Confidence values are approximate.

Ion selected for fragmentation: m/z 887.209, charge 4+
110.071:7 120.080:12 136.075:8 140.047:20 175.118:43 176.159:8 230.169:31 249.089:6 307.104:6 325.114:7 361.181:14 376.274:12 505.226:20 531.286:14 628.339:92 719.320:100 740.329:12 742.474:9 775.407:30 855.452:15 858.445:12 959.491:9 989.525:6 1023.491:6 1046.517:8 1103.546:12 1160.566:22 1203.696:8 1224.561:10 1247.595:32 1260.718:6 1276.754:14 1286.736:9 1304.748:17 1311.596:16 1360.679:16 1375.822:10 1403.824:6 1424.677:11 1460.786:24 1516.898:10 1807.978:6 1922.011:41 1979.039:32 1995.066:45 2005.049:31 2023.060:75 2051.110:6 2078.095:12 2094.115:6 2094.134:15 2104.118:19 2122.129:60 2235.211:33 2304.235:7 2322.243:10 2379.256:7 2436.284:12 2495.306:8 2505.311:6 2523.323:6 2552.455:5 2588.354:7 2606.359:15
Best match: [+229.1629]-C[+57.0215]DVDIRK[+229.1629]DLYANTVLSGGSTM[+15.9949]FPGIADR [very likely, 95%]; [+229.1629]-C[+57.0215]DVDIRK[+229.1629]DLYANTVLSGGSTMYPGIADR [long shot, 5%]
The evidence is split between these peptides.
Mods: a TMT 6/10/11-plex tag on the N-terminus, carbamidomethylation on C1, a TMT 6/10/11-plex tag on K7 and oxidation on M21; Molecular formula: C147[13C]8H251N39[15N]2O49S2; Theoretical neutral mass: 3544.8060 Da; Explained intensity: 79%; Protein: Actin (NEMVEDRAFT_v1g169611, A7SEB1); Protein's organism: Nematostella vectensis
Assignments (first sequence): 719.320: b(4); 628.339: y(6); 2023.060: b(13); 2122.129: b(14); 1995.066: a(13); 175.118: y(1); 1922.011: b(12); 2235.211: b(15); 1247.595: y(13)-CH4SO; 2005.049: b(13)-H2O; 230.169: intact tag; 775.407: y(7); 1460.786: b(8); 1160.566: y(12)-CH4SO; 505.226: b(2); 2104.118: b(14)-H2O; 1311.596: y(13); 1360.679: y(14)-CH4SO; 2606.359: b(20)-H2O; 2094.134: a(14); 361.181: y(3); 531.286: y(5); 1103.546: y(11)-CH4SO; 120.080: F immonium; 2436.284: b(18); 858.445: y(8)-CH4SO; 1424.677: y(14); 1224.561: y(12); 2322.243: b(16); 742.474: int. DIRK[+229.1629]; 959.491: y(9)-CH4SO; 136.075: Y immonium; 1046.517: y(10)-CH4SO; 2379.256: b(17); 2304.235: b(16)-H2O; 2523.323: b(19); 2505.311: b(19)-H2O; 1807.978: b(11); 249.089: int. TM[+15.9949]; 1023.491: y(9)

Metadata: The sample material stems from Nematostella vectensis. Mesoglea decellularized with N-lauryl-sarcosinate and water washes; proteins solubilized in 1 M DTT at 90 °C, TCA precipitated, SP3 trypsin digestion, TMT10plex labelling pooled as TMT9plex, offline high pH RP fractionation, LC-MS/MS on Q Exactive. Conditions of this sample: material: decellularized mesoglea (extracellular matrix). Proteins were subjected to digestion with trypsin. Spectrometer: Q Exactive.